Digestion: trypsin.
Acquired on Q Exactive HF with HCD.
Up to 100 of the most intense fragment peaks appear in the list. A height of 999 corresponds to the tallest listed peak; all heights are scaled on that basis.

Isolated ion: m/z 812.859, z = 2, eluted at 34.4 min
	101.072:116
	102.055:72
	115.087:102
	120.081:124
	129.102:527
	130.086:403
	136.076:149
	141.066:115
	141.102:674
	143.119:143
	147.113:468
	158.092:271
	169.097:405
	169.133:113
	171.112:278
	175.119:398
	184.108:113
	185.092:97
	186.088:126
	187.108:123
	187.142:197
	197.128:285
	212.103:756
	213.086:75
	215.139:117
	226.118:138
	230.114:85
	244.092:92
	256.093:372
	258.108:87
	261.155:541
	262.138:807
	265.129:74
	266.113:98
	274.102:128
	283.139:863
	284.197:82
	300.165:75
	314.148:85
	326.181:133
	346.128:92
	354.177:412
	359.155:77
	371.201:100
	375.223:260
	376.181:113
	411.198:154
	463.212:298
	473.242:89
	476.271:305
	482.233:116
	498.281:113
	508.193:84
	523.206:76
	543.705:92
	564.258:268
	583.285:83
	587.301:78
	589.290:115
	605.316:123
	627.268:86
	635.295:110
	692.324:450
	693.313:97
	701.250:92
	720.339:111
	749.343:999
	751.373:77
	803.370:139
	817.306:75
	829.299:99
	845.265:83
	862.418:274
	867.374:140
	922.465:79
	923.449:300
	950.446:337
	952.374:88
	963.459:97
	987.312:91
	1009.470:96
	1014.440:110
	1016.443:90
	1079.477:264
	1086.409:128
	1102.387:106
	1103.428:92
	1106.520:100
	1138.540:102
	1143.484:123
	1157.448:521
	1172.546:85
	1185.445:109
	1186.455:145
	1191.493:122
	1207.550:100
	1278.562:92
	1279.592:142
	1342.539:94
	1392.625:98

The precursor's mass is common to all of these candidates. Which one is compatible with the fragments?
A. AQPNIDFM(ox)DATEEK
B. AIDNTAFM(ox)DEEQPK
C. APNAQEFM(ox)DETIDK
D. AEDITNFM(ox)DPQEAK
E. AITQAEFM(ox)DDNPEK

Select C (APNAQEFM(ox)DETIDK). Matching b and y ions: 2 for A, 1 for B, 13 for C, 1 for D and 1 for E.

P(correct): 0.99
Peak identities:
147.113  y1 +K
262.138  y2 +D
375.223  y3 +I
476.271  y4 +T
605.316  y5 +E
720.339  y6 +D
867.374  y7 +M(ox)
1014.440  y8 +F
1143.484  y9 +E
169.097  b2 +AP
283.139  b3 +N
354.177  b4 +A
482.233  b5 +Q
129.102  y1-H2O
130.086  y1-NH3
587.301  y5-H2O
950.446  y8-CH4SO
1207.550  y10-CH4SO
627.268  y10-H2O^2+
1392.625  y12-CH4SO
265.129  b3-H2O
266.113  b3-NH3
141.102  a2
326.181  a4
314.148  int(NAQ)
411.198  int(PNAQ)
101.072  immonium Q
102.055  immonium E
120.081  immonium F